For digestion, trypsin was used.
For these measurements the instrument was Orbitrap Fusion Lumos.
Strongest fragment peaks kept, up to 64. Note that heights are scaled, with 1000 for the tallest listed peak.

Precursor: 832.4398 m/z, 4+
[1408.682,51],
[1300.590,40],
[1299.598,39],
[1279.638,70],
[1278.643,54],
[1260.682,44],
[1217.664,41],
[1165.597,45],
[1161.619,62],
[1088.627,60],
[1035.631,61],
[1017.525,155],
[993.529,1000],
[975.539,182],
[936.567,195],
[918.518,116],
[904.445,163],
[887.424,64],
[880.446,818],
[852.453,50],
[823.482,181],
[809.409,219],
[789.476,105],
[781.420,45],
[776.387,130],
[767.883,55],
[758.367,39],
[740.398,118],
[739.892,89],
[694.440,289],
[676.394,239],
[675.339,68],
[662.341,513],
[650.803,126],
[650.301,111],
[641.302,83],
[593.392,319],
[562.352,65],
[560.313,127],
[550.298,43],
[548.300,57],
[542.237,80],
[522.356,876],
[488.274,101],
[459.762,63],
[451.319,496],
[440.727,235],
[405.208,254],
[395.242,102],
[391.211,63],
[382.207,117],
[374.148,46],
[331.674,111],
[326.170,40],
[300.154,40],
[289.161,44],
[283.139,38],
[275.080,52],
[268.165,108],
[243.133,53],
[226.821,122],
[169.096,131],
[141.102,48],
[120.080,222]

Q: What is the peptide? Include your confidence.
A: (+304.21)-ENNFALPAVNC(+57.02)VGTDSINAVLETAAK(+304.21)
Certainty: 99%

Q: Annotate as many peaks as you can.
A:
451.32,y1+
522.36,y2+
593.39,y3+
694.44,y4+
823.48,y5+
936.57,y6+
1035.63,y7+
548.30,b2+
662.34,b3+
809.41,b4+
880.45,b5+
993.53,b6+
1161.62,b8+
1260.68,b9+
852.45,a5+
141.10,int(PA-CO)
169.10,int(PA)
243.13,int(LE)
268.17,int(PAV)
275.08,int(NC(+57.02))
374.15,int(VNC(+57.02))
382.21,int(PAVN)
542.24,int(PAVNC(+57.02))
641.30,int(PAVNC(+57.02)V)
120.08,Imm-F
Probably co-isolated: (+304.21)-SGLNLEGLENFIQTDASINR, charge 3, m/z 832.44; its peaks: y2+ 289.16, y5+ 560.31, b3+ 562.35, y6+ 675.34, b4+ 676.39, y7+ 776.39, b5+ 789.48, y8+ 904.45, b6+ 918.52, b7+ 975.54, y9+ 1017.53, b8+ 1088.63, b9+ 1217.66, y11+ 1278.64